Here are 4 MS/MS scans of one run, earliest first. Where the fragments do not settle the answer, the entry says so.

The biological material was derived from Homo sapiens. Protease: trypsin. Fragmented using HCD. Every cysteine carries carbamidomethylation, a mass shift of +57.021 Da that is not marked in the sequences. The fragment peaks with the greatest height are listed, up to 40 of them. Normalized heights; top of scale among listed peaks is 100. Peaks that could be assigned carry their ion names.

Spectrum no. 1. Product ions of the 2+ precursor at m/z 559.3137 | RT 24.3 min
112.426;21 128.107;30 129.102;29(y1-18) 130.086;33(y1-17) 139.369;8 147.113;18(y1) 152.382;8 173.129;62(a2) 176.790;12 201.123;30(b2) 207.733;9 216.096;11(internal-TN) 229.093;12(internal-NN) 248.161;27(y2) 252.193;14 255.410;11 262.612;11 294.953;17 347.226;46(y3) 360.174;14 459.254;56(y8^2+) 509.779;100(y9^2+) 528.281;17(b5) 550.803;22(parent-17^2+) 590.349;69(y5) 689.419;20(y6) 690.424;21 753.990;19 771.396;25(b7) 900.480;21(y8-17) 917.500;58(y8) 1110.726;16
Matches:
  VTNNVKDVTK, probability 0.99
Precursor error: -0.9 ppm

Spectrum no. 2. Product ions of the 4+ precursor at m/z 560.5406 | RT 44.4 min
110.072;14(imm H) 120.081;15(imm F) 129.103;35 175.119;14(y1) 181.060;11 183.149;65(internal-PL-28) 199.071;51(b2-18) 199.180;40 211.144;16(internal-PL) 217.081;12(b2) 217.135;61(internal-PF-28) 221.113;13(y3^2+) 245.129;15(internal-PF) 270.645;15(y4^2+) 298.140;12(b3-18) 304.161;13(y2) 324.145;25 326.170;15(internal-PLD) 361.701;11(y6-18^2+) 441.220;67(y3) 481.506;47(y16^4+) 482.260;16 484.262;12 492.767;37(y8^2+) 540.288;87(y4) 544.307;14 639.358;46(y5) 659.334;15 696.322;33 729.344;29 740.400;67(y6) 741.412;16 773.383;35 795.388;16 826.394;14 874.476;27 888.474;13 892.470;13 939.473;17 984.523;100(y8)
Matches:
  ESVPLDDQEKLPFTVVHER via the M+1 peak, probability 0.90

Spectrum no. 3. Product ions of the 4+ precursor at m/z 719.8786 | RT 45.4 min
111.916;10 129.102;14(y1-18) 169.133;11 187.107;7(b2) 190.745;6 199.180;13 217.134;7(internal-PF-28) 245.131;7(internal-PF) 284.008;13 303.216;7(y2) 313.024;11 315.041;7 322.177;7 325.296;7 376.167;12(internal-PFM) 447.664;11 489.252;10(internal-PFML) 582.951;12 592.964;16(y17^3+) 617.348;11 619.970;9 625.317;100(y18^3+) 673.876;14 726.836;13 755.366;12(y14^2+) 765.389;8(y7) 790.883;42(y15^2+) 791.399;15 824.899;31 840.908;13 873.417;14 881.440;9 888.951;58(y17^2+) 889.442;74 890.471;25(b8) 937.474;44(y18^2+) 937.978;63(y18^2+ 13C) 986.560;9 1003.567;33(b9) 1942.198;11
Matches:
  VSVTKPFMLPPVAASSLRN[Deamidated]DSSSSNRK, probability 0.70
  VSVTKPFMLPPVAASSLRNDSSSSN[Deamidated]RK, probability 0.15
The fragments leave the site open.

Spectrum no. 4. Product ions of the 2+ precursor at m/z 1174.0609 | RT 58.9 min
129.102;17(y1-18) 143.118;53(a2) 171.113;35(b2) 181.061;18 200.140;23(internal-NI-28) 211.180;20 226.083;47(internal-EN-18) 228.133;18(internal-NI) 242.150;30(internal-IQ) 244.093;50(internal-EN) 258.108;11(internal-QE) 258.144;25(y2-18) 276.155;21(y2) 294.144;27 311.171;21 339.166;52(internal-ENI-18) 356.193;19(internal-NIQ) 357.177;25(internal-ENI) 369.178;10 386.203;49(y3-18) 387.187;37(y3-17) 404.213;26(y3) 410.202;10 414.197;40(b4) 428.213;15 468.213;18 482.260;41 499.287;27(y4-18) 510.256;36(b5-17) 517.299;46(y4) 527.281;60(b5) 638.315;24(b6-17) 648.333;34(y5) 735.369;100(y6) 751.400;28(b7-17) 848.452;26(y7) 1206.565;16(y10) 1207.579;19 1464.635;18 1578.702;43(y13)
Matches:
  AVENIQINEEDNEISMLQEK via the M+1 peak, probability 0.90